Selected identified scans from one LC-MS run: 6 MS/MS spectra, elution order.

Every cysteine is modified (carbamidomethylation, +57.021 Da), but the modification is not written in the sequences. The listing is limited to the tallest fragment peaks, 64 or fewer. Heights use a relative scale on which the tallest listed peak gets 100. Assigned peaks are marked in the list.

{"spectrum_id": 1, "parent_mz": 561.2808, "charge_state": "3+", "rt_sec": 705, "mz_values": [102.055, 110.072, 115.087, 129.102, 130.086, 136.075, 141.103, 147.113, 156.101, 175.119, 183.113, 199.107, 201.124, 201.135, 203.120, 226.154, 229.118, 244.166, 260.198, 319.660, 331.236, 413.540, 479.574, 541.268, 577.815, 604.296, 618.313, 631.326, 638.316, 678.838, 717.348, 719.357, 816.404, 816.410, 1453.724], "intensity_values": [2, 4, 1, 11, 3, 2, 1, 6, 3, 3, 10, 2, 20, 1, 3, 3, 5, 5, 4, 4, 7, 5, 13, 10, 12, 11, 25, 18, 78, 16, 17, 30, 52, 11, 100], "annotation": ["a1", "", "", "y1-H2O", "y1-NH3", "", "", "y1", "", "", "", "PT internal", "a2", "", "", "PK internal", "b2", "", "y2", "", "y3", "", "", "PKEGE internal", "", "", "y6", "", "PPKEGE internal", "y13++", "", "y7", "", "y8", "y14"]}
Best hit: EVPPKEGEPTGDDAIK
Reliability: 99%
Modifications: none
Calculated monoisotopic mass: 1680.8206 Da
Bonds covered: 8 of 15

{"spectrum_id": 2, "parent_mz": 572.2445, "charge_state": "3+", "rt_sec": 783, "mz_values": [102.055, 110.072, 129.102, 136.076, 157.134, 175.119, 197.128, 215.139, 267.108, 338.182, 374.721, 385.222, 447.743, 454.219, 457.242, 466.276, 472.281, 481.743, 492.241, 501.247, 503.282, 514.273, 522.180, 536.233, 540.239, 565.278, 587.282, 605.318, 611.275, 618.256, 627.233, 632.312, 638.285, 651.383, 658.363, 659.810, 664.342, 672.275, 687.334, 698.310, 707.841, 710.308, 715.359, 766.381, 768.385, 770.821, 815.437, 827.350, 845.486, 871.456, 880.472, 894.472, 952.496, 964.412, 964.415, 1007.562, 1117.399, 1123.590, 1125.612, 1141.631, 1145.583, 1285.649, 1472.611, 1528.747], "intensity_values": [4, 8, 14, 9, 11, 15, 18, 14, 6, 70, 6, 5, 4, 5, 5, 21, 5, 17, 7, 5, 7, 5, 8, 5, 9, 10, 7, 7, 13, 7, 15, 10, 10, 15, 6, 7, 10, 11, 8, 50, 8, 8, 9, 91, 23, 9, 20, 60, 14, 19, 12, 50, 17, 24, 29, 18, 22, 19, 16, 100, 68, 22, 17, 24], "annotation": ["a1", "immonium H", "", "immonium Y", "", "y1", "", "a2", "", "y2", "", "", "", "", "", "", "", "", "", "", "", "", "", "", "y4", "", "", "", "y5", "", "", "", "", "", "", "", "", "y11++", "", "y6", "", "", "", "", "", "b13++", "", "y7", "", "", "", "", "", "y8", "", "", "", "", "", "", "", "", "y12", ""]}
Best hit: EIESYEHESASDYR
Reliability: 99%
Modifications: none
Calculated monoisotopic mass: 1713.7118 Da
Bonds covered: 9 of 13

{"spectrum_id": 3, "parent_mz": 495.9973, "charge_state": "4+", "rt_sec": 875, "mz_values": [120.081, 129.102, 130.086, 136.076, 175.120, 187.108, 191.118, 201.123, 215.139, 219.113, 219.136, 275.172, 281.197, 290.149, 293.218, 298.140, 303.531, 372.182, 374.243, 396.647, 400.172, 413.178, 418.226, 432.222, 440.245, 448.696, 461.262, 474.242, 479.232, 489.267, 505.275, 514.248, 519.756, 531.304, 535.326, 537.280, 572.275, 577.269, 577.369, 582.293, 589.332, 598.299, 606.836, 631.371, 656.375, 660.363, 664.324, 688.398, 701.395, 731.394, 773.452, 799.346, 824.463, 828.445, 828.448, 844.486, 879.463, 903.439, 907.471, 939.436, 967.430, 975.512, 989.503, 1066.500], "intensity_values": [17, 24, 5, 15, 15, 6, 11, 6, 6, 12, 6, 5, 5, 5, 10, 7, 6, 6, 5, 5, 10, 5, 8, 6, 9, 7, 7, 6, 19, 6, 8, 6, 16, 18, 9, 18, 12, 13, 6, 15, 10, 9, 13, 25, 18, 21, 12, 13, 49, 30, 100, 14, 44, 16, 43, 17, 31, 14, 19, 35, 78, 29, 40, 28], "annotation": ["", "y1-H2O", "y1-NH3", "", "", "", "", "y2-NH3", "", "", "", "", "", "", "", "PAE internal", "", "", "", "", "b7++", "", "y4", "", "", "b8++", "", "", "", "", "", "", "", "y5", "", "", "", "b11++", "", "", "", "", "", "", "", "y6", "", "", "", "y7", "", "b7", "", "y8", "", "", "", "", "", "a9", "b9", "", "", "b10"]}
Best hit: M[Oxidation]KEHEGAPAVSPAELEAAK
Reliability: 99%
Modifications: oxidation on M1
Calculated monoisotopic mass: 1979.9622 Da
Bonds covered: 9 of 18

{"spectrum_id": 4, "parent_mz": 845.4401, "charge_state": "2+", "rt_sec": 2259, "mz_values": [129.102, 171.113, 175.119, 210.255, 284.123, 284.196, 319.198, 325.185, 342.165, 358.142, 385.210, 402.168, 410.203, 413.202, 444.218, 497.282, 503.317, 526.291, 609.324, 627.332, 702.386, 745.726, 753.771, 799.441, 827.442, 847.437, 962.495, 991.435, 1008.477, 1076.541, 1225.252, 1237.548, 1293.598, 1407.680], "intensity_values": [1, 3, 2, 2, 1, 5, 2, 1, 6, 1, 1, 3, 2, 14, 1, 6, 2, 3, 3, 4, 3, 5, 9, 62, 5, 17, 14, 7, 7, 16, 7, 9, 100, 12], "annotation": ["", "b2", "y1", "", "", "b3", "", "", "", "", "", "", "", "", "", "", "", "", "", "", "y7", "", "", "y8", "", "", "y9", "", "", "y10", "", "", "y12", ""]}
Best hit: AVLIGCNYPGTNAALR
Reliability: 99%
Modifications: only the fixed ones
Calculated monoisotopic mass: 1688.8668 Da
Bonds covered: 8 of 15

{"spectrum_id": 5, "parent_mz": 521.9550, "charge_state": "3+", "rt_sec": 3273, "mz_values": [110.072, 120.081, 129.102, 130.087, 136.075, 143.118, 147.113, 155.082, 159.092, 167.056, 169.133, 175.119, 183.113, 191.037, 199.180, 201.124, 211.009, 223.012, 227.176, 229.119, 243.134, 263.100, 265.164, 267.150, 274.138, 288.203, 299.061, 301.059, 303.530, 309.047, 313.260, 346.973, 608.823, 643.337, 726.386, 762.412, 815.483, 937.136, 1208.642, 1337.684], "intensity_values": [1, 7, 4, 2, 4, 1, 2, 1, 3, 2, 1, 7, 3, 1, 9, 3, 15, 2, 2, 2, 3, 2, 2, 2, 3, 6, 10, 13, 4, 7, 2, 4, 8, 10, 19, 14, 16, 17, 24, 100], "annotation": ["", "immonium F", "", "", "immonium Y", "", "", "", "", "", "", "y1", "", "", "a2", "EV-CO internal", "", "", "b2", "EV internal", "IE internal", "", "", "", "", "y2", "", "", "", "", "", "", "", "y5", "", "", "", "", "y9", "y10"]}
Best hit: LIEVFRYPEELR
Reliability: 90%
Modifications: none
Calculated monoisotopic mass: 1562.8457 Da
Bonds covered: 5 of 11

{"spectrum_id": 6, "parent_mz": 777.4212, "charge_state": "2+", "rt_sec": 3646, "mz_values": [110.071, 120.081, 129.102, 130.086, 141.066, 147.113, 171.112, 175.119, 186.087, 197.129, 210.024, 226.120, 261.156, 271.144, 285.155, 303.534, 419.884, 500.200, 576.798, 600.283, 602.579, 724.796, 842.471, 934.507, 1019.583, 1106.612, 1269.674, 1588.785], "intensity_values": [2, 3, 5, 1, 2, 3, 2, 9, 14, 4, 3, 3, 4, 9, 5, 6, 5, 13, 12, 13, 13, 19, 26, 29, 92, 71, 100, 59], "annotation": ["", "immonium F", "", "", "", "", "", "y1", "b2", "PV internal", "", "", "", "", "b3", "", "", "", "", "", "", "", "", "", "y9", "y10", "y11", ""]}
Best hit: ANVYSPVVSTFTLR
Reliability: 90%
Modifications: none
Calculated monoisotopic mass: 1552.8249 Da
Bonds covered: 5 of 13

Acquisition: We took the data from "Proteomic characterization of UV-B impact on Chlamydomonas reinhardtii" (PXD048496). The sample comes from Chlamydomonas reinhardtii. Proteolytic enzyme: trypsin. Note that the instrument was Q Exactive HF.